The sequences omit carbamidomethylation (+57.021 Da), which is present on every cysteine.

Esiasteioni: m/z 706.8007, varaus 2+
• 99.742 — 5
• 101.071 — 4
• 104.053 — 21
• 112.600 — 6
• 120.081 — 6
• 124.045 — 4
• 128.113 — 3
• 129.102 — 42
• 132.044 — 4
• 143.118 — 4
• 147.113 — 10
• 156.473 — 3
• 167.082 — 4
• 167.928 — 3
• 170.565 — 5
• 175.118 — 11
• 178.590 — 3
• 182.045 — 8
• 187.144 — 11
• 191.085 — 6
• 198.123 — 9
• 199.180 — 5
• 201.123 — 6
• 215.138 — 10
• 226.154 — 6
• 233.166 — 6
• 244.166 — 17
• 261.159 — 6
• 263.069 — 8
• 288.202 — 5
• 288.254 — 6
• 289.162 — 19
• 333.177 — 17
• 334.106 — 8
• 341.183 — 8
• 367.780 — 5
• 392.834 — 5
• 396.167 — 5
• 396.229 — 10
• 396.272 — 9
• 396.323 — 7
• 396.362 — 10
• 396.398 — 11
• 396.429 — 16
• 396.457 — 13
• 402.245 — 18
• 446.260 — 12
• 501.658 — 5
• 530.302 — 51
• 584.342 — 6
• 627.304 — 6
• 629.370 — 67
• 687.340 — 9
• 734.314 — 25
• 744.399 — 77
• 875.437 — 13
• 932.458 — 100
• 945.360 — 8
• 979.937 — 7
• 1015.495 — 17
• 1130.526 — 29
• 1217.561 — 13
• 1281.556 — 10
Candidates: {"MSDM(+15.99)GMDVQINR": "high"}
PTMs: oxidation on M4; Error: -1.8 ppm; Explained intensity: 55%; Stretches of unproven order: S2-D3
Marked peaks: 932.458 y8 | 744.399 y6 | 629.370 y5 | 530.302 y4 | 1130.526 y10-CH4SO | 104.053 imm. M | 289.162 y2 | 402.245 y3 | 1015.495 y9-CH4SO | 1217.561 y11-CH4SO | 875.437 y7 | 175.118 y1 | 1281.556 y11 | 263.069 internal-DM(+15.99) | 334.106 b3 | 191.085 a2 | 101.071 imm. Q

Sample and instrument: The sample is from Schistosoma mansoni. Conditions of this sample: material: esophageal fragment of adult worm; time: adult, 45 days after mouse infection. Proteolysis was carried out with trypsin. The spectra were recorded on Q Exactive HF.